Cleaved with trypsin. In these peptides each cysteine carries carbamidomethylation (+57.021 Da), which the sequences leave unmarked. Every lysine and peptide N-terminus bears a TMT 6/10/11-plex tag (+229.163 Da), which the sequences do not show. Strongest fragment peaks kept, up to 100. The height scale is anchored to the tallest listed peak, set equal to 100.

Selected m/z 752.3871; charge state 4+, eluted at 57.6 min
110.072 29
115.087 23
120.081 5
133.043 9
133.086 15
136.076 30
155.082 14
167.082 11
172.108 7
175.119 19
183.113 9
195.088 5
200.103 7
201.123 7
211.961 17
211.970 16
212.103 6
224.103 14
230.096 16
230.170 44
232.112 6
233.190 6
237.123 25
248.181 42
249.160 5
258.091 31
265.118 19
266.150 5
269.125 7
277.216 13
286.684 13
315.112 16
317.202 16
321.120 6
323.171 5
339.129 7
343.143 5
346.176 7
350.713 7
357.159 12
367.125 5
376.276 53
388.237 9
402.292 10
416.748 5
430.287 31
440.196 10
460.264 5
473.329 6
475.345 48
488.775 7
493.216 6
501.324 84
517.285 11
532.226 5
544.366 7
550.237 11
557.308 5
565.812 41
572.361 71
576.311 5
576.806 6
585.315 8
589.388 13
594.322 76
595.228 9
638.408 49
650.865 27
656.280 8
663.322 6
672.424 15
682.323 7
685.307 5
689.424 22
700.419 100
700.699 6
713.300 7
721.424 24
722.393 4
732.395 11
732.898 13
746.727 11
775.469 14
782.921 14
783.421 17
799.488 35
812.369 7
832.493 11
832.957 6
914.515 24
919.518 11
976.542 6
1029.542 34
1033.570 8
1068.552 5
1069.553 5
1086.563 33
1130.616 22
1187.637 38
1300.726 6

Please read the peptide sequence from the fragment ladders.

The precursor appears at m/z 752.3871 with charge 4+; its neutral mass is 3005.519 Da.

In the y series, reading runs from the C-terminus and begins at water plus a proton (19.018):
y1 376.276: +357.258 = K(+229.16)
y2 475.345: +99.069 = V
y3 638.408: +163.063 = Y
y4 775.469: +137.061 = H
y5 832.493: +57.024 = G
y6 919.518: +87.025 = S
y7 976.542: +57.024 = G
y8 1033.570: +57.028 = G
y9 1130.616: +97.046 = P
y10 1187.637: +57.021 = G
y11 1300.726: +113.089 = L/I
Delta (MH+ - last y): 1705.80 = unidentified residues

b fragments, read from the N-terminus, starting with one proton (1.007):
b1 317.202: +316.195 = S with the terminal +229.16
b2 430.287: +113.085 = L/I
b3 501.324: +71.037 = A
b4 572.361: +71.037 = A
b5 700.419: +128.058 = Q
b6 799.488: +99.069 = V
b7 914.515: +115.027 = D
b8 1029.542: +115.027 = D
b9 1086.563: +57.021 = G

Joining the ladders at b 1086.563 and y 1300.726: 620.24 = unidentified residues

Result: SLAAQVDDG<gap 620.24>LGPGGSGHYVK, incomplete where a mass is shown. Any L could be I.

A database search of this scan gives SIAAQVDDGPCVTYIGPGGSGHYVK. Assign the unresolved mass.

PC(+57.02)VTY accounts for the 620.24 gap (calc. 620.263).
Calculated mass 3005.532 Da; observed 3005.519 Da.

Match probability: 0.99
Matched peaks:
* 700.419 = b5
* 501.324 = b3
* 594.322 = y10++
* 572.361 = b4
* 376.276 = y1
* 638.408 = y3
* 475.345 = y2
* 230.170 = intact tag
* 565.812 = y9++
* 1187.637 = y10
* 799.488 = b6
* 1029.542 = b8
* 1086.563 = b9
* 430.287 = b2
* 258.091 = int PC
* 136.076 = imm. Y
* 110.072 = imm. H
* 650.865 = y11++
* 237.123 = int TY-CO
* 914.515 = b7
* 1130.616 = y9
* 265.118 = int TY
* 783.421 = y13++ 13C
* 315.112 = int GPC
* 317.202 = b1
* 230.096 = int PC-CO
* 672.424 = a5
* 775.469 = y4
* 155.082 = int GP
* 782.921 = y13++
* 732.898 = y12++ 13C
* 357.159 = int PCV
* 832.493 = y5
* 517.285 = y8++
* 732.395 = y12++
* 919.518 = y6
* 402.292 = a2
* 388.237 = y4++
* 183.113 = int VT-H2O
* 133.043 = imm. C(cam)
* 585.315 = y10-H2O++
* 1033.570 = y8
* 172.108 = int AQ-CO
* 488.775 = y7++
* 269.125 = int GPGG
* 201.123 = int VT
* 200.103 = int AQ
* 544.366 = a4
* 1300.726 = y11
* 212.103 = int GPG
* 976.542 = y7
* 493.216 = int PGGSGH
* 473.329 = a3
* 1069.553 = b9-H2O 13C
* 460.264 = y6++
* 1068.552 = b9-H2O
* 416.748 = y5++
* 195.088 = int GH